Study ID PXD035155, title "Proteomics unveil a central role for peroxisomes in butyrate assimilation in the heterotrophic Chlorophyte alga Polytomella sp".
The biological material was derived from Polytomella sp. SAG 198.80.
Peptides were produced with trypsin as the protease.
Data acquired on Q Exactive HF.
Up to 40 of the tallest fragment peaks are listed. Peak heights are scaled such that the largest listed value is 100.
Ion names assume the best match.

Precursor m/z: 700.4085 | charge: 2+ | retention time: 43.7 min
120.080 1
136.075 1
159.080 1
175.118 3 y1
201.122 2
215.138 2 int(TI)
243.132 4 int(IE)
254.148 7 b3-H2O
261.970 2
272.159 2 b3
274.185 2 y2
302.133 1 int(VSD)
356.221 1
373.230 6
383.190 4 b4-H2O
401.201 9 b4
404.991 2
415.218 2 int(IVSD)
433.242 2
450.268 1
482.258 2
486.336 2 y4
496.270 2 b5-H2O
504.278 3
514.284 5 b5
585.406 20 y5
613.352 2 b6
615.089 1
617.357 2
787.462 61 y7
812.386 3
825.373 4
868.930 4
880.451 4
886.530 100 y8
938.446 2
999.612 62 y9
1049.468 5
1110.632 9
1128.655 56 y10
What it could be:
1. GTIEIVSDVIVVR, high, 99%
Modifications: none
Error: -4.1 ppm
Matched intensity: 85%
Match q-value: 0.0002
Precursor neutral mass: 1398.802 Da
Residues whose order the peaks leave open: G1-I3, S7-D8, I10-V11